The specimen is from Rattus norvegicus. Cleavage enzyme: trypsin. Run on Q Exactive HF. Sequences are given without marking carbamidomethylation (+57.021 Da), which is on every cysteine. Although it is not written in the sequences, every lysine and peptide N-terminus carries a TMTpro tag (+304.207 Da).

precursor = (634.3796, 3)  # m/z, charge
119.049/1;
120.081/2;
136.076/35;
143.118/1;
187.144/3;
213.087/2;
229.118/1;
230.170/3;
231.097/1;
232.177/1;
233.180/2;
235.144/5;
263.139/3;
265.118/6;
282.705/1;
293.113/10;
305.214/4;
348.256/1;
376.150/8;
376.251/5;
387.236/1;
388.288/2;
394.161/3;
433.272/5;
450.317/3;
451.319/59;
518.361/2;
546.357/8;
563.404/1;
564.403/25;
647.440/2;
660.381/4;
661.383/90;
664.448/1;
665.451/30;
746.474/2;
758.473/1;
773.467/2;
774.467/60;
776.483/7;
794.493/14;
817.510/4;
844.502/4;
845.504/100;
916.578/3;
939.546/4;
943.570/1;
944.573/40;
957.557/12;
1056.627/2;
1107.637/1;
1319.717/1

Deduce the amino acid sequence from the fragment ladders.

Precursor record: m/z 634.3796 | charge 3+ | neutral mass 1900.117 Da.

We read the y series from the C-terminus, starting from water plus a proton (19.018):
y1 451.319: +432.301 = K(+304.21)
y2 564.403: +113.084 = L/I
y3 665.451: +101.048 = T
y4 794.493: +129.042 = E
y5 957.557: +163.064 = Y
y6 1056.627: +99.070 = V
Between the last y ion and the whole peptide (MH+): 844.50 = a gap (residues unknown)

b-ion series, N-terminus onward, starting at 1.007 (a proton):
b1 376.251: +375.244 = A with the terminal +304.21
b2 433.272: +57.021 = G
b3 546.357: +113.085 = L/I
b4 661.383: +115.026 = D
b5 774.467: +113.084 = L/I
b6 845.504: +71.037 = A
b7 944.573: +99.069 = V
b8 1107.637: +163.064 = Y

The matched peptide is AGIDLAVYETLK, calculated mass 1900.117 Da. The masses do not tell L from I, so that choice is not read from the ladders.

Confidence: 99%
Assigned peaks: 136.076 is imm(Y), 213.087 is int(ET-H2O), 229.118 is int(ID), 231.097 is int(ET), 235.144 is int(VY-CO), 263.139 is int(VY), 265.118 is int(YE-CO), 282.705 is y2++, 293.113 is int(YE), 305.214 is tag ion, 348.256 is a1+, 376.150 is int(YET-H2O), 376.251 is b1+, 394.161 is int(YET), 433.272 is b2+, 451.319 is y1+, 518.361 is a3+, 546.357 is b3+, 564.403 is y2+, 647.440 is y3-H2O+, 661.383 is b4+, 665.451 is y3+, 746.474 is a5+, 774.467 is b5+, 776.483 is y4-H2O+, 794.493 is y4+, 817.510 is a6+, 845.504 is b6+, 916.578 is a7+, 939.546 is y5-H2O+, 944.573 is b7+, 957.557 is y5+, 1056.627 is y6+, 1107.637 is b8+, 1319.717 is b10-H2O+